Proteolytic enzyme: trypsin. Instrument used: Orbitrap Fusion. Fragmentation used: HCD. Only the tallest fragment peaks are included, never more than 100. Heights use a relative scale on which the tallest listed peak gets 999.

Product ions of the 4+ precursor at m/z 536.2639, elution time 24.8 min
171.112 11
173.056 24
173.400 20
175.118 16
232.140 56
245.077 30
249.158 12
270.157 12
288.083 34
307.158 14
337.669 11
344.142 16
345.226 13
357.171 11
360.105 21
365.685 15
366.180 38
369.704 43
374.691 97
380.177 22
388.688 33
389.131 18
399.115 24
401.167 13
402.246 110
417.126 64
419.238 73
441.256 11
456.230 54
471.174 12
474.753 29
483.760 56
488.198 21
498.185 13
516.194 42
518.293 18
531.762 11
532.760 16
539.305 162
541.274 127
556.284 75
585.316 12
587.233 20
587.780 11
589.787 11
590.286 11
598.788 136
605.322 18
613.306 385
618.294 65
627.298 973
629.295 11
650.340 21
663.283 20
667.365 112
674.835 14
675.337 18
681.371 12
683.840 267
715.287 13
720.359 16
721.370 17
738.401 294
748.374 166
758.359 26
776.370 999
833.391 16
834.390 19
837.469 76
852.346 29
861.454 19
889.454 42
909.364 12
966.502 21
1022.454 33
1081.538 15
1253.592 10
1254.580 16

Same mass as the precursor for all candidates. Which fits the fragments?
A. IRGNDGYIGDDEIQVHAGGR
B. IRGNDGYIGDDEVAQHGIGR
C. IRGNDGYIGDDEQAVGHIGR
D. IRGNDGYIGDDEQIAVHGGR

B fits best. Matched b and y ions stand at 20 for A, 26 for B, 23 for C and 20 for D.

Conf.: very strong
Fragment assignments: int. IG 171.112 | int. DG 173.056 | y1+ 175.118 | y2+ 232.140 | int. DE 245.077 | y5++ 270.157 | int. GDD 288.083 | b6++ 307.158 | y3+ 345.226 | int. DDE 360.105 | y7++ 369.704 | b7-NH3++ 380.177 | b7++ 388.688 | int. IGDD 401.167 | y4+ 402.246 | int. GDDE 417.126 | y8++ 419.238 | b4+ 441.256 | y13+++ 456.230 | y9-H2O++ 474.753 | y9++ 483.760 | parent-H2O++++ 531.762 | y10-NH3++ 532.760 | y5+ 539.305 | y10++ 541.274 | b5+ 556.284 | y11-H2O++ 589.787 | y11-H2O++ 13C 590.286 | y11++ 598.788 | b6+ 613.306 | y12-H2O++ 618.294 | y12++ 627.298 | y6-NH3+ 650.340 | y6+ 667.365 | y13-H2O++ 674.835 | y13-H2O++ 13C 675.337 | y13++ 683.840 | y7-NH3+ 721.370 | y7+ 738.401 | a7+ 748.374 | b7-H2O+ 758.359 | b7+ 776.370 | y8+ 837.469 | a8+ 861.454 | b8+ 889.454 | y10+ 1081.538 | y12+ 1253.592